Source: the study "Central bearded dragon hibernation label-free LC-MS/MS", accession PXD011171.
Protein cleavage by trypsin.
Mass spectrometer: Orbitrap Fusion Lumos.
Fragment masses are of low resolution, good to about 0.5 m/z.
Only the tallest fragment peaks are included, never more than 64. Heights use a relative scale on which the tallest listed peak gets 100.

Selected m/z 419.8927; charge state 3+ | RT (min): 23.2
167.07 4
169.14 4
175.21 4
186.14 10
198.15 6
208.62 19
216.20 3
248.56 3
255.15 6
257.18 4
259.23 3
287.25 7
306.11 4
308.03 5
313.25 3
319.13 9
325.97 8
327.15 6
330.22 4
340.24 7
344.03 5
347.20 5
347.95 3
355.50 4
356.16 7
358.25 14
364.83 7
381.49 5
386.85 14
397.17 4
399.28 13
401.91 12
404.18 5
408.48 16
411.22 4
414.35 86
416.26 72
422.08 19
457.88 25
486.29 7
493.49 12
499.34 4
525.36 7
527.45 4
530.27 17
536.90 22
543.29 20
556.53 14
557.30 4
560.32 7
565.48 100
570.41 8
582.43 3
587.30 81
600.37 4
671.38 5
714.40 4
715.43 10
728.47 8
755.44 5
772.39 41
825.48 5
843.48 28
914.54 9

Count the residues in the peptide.
Peptide length = 14 residues.

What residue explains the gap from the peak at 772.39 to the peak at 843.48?
The gap amounts to 71.09; the matching residue is alanine (A) at residue mass 71.04.

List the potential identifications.
KGSAAAGKGNPGSR - firm, 99%

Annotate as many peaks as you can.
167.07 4 n/a
169.14 4 b2-NH3
175.21 4 y1
186.14 10 b2
198.15 6 n/a
208.62 19 n/a
216.20 3 n/a
248.56 3 n/a
255.15 6 b3-H2O
257.18 4 n/a
259.23 3 n/a
287.25 7 n/a
306.11 4 n/a
308.03 5 n/a
313.25 3 n/a
319.13 9 y3
325.97 8 n/a
327.15 6 n/a
330.22 4 n/a
340.24 7 n/a
344.03 5 n/a
347.20 5 n/a
347.95 3 n/a
355.50 4 n/a
356.16 7 n/a
358.25 14 y7++ or y12+++
364.83 7 b9++
381.49 5 n/a
386.85 14 y8++
397.17 4 n/a
399.28 13 y4-NH3
401.91 12 n/a
404.18 5 n/a
408.48 16 n/a
411.22 4 n/a
414.35 86 n/a
416.26 72 y4
422.08 19 b10++ or y9++
457.88 25 y10++
486.29 7 b6
493.49 12 y11++
499.34 4 n/a
525.36 7 n/a
527.45 4 n/a
530.27 17 y5
536.90 22 y12++
543.29 20 b7
556.53 14 y13-H2O++
557.30 4 n/a
560.32 7 n/a
565.48 100 y13++
570.41 8 n/a
582.43 3 n/a
587.30 81 y6
600.37 4 n/a
671.38 5 b8
714.40 4 n/a
715.43 10 y7
728.47 8 b9
755.44 5 y8-NH3
772.39 41 y8
825.48 5 n/a
843.48 28 y9
914.54 9 y10

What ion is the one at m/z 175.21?
Peak m/z 175.21 -> y1: the last residue (R), charge 1+.

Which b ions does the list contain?
b2, b6, b7, b8 and b9.

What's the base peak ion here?
Ion y13++ is the peak at m/z 565.48: the last 13 residues (GSAAAGKGNPGSR), charge 2+.

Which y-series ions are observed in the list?
y1, y3, y4, y5, y6, y7, y8, y9, y10, y11, y12 and y13.